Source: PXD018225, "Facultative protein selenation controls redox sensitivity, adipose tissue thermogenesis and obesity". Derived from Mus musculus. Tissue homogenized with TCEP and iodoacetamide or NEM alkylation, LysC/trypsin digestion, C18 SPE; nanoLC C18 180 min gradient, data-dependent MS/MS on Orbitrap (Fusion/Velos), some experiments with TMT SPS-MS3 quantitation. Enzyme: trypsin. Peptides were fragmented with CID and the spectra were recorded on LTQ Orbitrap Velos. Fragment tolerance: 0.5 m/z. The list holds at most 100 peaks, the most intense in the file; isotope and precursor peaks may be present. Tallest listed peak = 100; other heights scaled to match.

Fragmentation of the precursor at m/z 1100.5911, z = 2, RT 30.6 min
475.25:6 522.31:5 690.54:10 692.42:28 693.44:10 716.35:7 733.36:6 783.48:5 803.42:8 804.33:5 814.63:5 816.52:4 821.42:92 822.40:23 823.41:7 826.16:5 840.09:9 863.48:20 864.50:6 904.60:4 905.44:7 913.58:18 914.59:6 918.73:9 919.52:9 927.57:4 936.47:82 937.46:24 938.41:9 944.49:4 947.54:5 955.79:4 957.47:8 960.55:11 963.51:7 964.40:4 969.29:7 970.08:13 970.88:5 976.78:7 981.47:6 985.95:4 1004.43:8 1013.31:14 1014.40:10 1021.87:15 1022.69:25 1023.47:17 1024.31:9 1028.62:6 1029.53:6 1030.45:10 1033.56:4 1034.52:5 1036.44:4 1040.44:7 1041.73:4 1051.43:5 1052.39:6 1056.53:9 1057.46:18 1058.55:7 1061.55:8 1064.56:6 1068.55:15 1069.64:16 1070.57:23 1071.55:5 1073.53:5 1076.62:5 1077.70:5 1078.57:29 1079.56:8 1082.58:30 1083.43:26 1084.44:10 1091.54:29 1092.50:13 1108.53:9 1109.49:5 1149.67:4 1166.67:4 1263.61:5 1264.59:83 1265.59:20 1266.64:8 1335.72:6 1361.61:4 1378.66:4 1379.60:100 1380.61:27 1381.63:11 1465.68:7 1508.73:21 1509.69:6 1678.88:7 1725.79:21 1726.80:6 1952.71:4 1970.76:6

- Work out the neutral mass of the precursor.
  A neutral mass of 2199.168 Da follows from (m/z − 1.00728) × 2.

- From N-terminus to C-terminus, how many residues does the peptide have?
  The peptide has 16 residues.

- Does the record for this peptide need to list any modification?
  Yes. Present: a TMT 6/10/11-plex tag on the N-terminus and a TMT 6/10/11-plex tag on K6.

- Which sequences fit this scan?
  (tmt)-GSTPYK(tmt)GDDEGIFISR, 99%

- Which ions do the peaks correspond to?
  1379.60 is b(9)+, 821.42 is y(7)+, 1264.59 is b(8)+, 936.47 is y(8)+, 1091.54 is precursor-H2O++, 692.42 is y(6)+, 1380.61 is b(9)+ isotope, 937.46 is y(8)+ isotope, 822.40 is y(7)+ isotope, 1508.73 is b(10)+, 1725.79 is y(13)+, 863.48 is y(13)++, 1265.59 is b(8)+ isotope, 913.58 is b(13)++, 970.08 is b(14)++, 693.44 is y(6)+ isotope, 690.54 is b(9)++, 840.09 is b(12)++, 1108.53 is y(10)+, 957.47 is y(15)++, 803.42 is y(7)-H2O+, 1465.68 is y(11)+, 1678.88 is b(12)+, 475.25 is b(3)+, 1726.80 is y(13)+ isotope, 733.36 is y(11)++, 1509.69 is b(10)+ isotope, 1064.56 is a(6)+, 1034.52 is y(9)-NH3+, 1051.43 is y(9)+, 522.31 is y(4)+, 1109.49 is y(10)+ isotope, 1033.56 is y(9)-H2O+, 1149.67 is b(7)+, 1361.61 is b(9)-H2O+